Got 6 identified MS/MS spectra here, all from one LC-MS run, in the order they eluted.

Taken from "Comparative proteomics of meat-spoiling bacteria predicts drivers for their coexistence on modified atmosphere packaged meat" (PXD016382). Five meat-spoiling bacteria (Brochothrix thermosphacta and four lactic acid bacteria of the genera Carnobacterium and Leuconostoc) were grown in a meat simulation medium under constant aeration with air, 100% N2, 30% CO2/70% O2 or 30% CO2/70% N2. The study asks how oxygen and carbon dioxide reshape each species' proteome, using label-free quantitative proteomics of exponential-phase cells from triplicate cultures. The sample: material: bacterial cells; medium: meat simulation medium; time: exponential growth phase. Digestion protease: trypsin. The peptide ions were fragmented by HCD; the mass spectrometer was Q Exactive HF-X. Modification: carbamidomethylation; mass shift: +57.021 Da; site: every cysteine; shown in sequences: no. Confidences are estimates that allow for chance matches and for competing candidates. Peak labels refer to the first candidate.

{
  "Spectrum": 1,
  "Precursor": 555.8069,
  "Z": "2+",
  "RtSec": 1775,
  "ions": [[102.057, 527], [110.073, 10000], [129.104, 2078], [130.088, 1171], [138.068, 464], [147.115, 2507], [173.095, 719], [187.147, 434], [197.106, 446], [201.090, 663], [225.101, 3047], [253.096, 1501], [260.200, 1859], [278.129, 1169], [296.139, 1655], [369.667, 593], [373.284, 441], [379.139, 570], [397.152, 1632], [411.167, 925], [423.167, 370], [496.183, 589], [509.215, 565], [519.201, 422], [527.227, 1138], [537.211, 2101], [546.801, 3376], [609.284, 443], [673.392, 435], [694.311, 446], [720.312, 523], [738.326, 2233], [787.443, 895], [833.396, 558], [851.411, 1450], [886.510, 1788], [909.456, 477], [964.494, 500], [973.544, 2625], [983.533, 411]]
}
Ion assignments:
* 110.073 = imm(H)
* 546.801 = parent-H2O^2+
* 225.101 = b2
* 973.544 = y9
* 147.115 = y1
* 738.326 = b7
* 129.104 = y1-H2O
* 260.200 = y2
* 886.510 = y8
* 296.139 = b6-H2O^2+
* 851.411 = b8
* 130.088 = y1-NH3
* 787.443 = y7
* 369.667 = b7^2+
* 833.396 = b8-H2O
* 102.057 = imm(E)
* 720.312 = b7-H2O
* 964.494 = b9
* 197.106 = a2
* 609.284 = b6
* 373.284 = y3
* 673.392 = y6
Call: HSVNGNEILK
Confidence: confident, 99%
Lower-ranked matches: none in contention
Elemental formula: C47H79N15O16

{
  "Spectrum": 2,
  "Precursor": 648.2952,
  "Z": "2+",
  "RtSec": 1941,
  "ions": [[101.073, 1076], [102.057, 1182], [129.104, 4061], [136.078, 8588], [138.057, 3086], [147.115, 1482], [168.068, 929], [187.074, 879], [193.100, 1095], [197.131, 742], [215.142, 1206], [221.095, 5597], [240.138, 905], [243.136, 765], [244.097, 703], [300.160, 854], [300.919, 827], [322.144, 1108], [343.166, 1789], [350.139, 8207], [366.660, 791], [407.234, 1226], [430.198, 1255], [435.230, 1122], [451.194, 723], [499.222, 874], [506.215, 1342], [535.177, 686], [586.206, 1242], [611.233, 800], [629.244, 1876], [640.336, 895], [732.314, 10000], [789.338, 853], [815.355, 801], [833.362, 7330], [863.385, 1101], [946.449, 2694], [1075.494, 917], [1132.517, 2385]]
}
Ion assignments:
* 732.314 = y6
* 136.078 = imm(Y)
* 350.139 = b3
* 833.362 = y7
* 221.095 = b2
* 129.104 = y1-H2O
* 946.449 = y8
* 1132.517 = y10
* 147.115 = y1
* 506.215 = y4
* 586.206 = internal-PEDED
* 215.142 = internal-IT
* 102.057 = imm(E)
* 322.144 = a3
* 193.100 = a2
* 1075.494 = y9
* 187.074 = internal-GE
* 300.160 = internal-GEI
* 815.355 = y7-H2O
* 366.660 = y6^2+
* 243.136 = internal-EI
* 197.131 = internal-IT-H2O
Call: YGEITPEDEDK
Confidence: confident, 99%
Lower-ranked matches: none in contention
Elemental formula: C55H82N12O24

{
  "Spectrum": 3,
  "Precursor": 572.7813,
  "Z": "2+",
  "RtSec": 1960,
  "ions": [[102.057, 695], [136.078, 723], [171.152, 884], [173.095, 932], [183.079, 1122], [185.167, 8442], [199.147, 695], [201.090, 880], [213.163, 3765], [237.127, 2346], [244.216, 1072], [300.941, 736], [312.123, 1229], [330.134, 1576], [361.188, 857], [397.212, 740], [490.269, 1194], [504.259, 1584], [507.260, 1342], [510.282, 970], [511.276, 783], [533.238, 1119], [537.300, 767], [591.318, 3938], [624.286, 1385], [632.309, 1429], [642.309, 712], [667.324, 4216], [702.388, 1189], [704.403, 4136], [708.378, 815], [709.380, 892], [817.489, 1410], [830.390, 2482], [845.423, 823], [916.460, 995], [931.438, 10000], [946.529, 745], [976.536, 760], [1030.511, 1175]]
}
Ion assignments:
* 632.309 = y6
* 507.260 = y10^2+
* 533.238 = y5
* 916.460 = y9
* 361.188 = y3
* 845.423 = y8
* 102.057 = imm(E)
Call: MPANVVGDGER
Confidence: fairly confident, 90%
Lower-ranked matches: none in contention
Elemental formula: C46H77N15O17S

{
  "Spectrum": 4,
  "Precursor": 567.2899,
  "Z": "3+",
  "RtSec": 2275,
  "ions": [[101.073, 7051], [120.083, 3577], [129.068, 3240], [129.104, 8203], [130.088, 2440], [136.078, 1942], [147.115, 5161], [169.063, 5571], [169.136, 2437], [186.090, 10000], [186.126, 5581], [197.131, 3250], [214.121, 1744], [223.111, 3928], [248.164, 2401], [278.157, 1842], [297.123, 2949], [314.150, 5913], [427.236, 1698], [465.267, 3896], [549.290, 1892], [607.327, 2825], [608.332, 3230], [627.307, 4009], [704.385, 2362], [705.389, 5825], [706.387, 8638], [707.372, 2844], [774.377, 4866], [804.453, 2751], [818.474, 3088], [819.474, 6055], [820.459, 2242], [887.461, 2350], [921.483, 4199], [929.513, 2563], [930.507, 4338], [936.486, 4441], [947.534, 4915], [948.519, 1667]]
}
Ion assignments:
* 129.104 = y1-H2O
* 101.073 = a1
* 147.115 = y1
* 774.377 = y6
* 627.307 = y5
* 120.083 = imm(F)
* 130.088 = y1-NH3
* 248.164 = y2
* 887.461 = y7
* 136.078 = imm(Y)
Call: QKQNEGQLFSYETK
Confidence: fairly confident, 90%
Lower-ranked matches: none in contention
Elemental formula: C74H114N20O26

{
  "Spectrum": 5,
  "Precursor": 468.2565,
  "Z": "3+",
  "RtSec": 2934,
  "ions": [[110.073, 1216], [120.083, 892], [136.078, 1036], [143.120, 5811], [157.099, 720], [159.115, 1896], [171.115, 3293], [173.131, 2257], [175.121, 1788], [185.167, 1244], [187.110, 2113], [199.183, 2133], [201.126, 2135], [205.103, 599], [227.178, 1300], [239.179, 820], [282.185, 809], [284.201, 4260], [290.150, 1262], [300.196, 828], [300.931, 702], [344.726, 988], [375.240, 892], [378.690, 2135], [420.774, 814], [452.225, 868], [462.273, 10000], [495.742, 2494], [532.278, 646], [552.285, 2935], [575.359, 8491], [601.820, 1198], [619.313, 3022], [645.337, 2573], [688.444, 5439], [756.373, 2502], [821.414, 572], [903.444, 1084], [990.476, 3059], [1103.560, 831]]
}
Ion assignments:
* 990.476 = y8
* 619.313 = y5
* 552.285 = y9^2+
* 645.337 = y11^2+
* 756.373 = y6
* 495.742 = y8^2+
* 173.131 = a2
* 201.126 = b2
* 378.690 = y6^2+
* 175.121 = y1
* 290.150 = y2
* 110.073 = imm(H)
* 601.820 = y10^2+
* 903.444 = y7
* 120.083 = imm(F)
* 452.225 = y7^2+
* 1103.560 = y9
* 300.196 = b3
* 282.185 = b3-H2O
* 532.278 = y4
Call: ISVISFHSLEDR
Confidence: confident, 99%
Lower-ranked matches: none in contention
Elemental formula: C62H99N17O20

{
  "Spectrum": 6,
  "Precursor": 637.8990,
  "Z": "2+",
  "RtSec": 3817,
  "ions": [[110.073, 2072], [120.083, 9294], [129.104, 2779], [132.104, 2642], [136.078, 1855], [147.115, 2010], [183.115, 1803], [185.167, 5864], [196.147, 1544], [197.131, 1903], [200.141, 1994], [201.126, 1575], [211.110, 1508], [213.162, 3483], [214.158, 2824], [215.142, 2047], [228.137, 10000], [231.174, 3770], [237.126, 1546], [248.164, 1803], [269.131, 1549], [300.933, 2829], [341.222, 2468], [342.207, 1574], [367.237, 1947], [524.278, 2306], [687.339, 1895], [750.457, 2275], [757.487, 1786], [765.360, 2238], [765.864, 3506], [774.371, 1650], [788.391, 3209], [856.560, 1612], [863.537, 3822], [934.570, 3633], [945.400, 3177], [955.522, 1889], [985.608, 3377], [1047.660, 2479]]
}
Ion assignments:
* 228.137 = b2
* 120.083 = imm(F)
* 863.537 = y7
* 934.570 = y8
* 129.104 = y1-H2O
* 1047.660 = y9
* 341.222 = b3
* 750.457 = y6
* 147.115 = y1
* 200.141 = a2
* 211.110 = b2-NH3
Call: INLAIETFLLK
Confidence: fairly confident, 90%
Lower-ranked matches: none in contention
Elemental formula: C61H103N13O16